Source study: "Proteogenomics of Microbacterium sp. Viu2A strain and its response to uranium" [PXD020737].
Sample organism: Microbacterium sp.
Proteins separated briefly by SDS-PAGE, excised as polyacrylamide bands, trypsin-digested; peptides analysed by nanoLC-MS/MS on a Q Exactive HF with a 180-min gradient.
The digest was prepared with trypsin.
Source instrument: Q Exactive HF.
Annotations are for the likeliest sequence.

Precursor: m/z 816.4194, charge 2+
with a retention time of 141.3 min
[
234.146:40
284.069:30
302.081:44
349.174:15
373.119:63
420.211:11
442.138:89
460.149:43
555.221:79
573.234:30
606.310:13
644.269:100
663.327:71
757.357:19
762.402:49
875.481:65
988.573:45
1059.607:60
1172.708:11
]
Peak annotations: 644.269 (b7); 442.138 (b5-H2O); 555.221 (b6-H2O); 663.327 (y7); 875.481 (y9); 373.119 (b4); 1059.607 (y11); 762.402 (y8); 988.573 (y10); 302.081 (b3); 460.149 (b5); 234.146 (y2); 573.234 (b6); 284.069 (b3-H2O); 757.357 (b8); 349.174 (y3); 606.310 (y6); 420.211 (y4); 1172.708 (y12)
Best hit: C(+39.99)SAASLAILVGSVADSK [medium, 70%]
Neutral mass: 1630.824 Da